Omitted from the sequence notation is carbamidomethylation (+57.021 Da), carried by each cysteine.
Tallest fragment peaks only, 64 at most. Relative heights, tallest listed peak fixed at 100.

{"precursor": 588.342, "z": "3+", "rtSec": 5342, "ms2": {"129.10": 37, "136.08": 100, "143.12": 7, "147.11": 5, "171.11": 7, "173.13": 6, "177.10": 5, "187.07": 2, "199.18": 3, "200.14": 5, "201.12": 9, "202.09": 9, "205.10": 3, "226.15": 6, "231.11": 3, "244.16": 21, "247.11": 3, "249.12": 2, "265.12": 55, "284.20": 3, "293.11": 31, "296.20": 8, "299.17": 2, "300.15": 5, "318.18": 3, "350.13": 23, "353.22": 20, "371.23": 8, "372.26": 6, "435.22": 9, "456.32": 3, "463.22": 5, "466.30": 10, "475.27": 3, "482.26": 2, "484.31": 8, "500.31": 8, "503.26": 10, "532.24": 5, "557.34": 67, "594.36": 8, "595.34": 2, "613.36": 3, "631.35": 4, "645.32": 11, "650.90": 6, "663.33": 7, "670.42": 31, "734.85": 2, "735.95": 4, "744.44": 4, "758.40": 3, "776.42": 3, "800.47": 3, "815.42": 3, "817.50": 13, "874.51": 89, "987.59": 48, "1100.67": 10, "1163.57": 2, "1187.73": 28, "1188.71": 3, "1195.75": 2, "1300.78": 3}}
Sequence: YEGIISLIGFLGGAKPK, secure
Chemical formula: C84H135N19O22
Share of listed intensity explained: 86%
Bonds covered: 15 of 16
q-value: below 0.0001
Fragment ions: y1-H2O at 129.10 | imm Y at 136.08 | int. GI-CO at 143.12 | y1 at 147.11 | int. GI at 171.11 | int. IS-CO at 173.13 | int. GF-CO at 177.10 | int. EG at 187.07 | int. AK at 200.14 | int. IS at 201.12 | int. GF at 205.10 | y2-H2O at 226.15 | y2 at 244.16 | a2 at 265.12 | int. GII at 284.20 | b2 at 293.11 | int. LGGA at 299.17 | int. EGI at 300.15 | int. IGF at 318.18 | b3 at 350.13 | int. GIIS at 371.23 | y3 at 372.26 | a4 at 435.22 | b4 at 463.22 | y5 at 500.31 | y6 at 557.34 | y12(2+) at 594.36 | b6-H2O at 645.32 | y13(2+) at 650.90 | b6 at 663.33 | y7 at 670.42 | y15(2+) at 735.95 | b7-H2O at 758.40 | b7 at 776.42 | y16(2+) at 800.47 | y8 at 817.50 | y9 at 874.51 | y10 at 987.59 | y11 at 1100.67 | y12 at 1187.73 | y13 at 1300.78

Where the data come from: Source species: Sordaria macrospora. The sample: strain: R19027 (wild type); genotype: wild type; genome: PRJNA391581; material: mycelium; time: 7 days; medium: BMM liquid medium; method: trypsin digestion, pH 8. Proteolytic enzyme: trypsin.